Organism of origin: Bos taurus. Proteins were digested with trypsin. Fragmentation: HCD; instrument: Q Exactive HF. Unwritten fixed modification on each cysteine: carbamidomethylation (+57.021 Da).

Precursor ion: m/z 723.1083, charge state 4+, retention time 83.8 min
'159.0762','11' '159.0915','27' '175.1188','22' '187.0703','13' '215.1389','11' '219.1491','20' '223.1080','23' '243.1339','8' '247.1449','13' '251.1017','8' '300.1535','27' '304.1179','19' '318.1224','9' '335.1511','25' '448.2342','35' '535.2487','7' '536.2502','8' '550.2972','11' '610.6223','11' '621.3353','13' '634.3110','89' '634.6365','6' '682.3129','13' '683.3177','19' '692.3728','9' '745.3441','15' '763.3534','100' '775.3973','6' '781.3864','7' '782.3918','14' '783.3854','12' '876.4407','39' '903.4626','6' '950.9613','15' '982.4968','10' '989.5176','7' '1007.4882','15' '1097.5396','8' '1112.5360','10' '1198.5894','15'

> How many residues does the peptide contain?
It contains 25 residues.

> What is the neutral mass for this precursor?
Subtract 1.00728 from the m/z and multiply the result by 4: 2888.404 Da.

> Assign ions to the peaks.
175.1188 -> y1+, 335.1511 -> y2+, 448.2342 -> y3+, 634.3110 -> y4+, 763.3534 -> y5+, 876.4407 -> y6+, 989.5176 -> y7+, 187.0703 -> b2+, 300.1535 -> b3+, 550.2972 -> b5+, 621.3353 -> b6+, 692.3728 -> b7+, 1112.5360 -> b11+, 610.6223 -> b17+++, 950.9613 -> b18++, 1007.4882 -> b19++, 318.1224 -> y2-NH3+, 745.3441 -> y5-H2O+, 159.0762 -> a2+, 215.1389 -> internal-IE-CO, 243.1339 -> internal-IE, 159.0915 -> immonium W

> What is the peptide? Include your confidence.
DALIHAAAYADLSHHQDALIEWICR - confident

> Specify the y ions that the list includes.
y1, y2, y3, y4, y5, y6 and y7.

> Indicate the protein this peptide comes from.
von Willebrand factor A domain-containing protein 2 (VWA2, A0AAA9SUQ2), residues 683 to 707.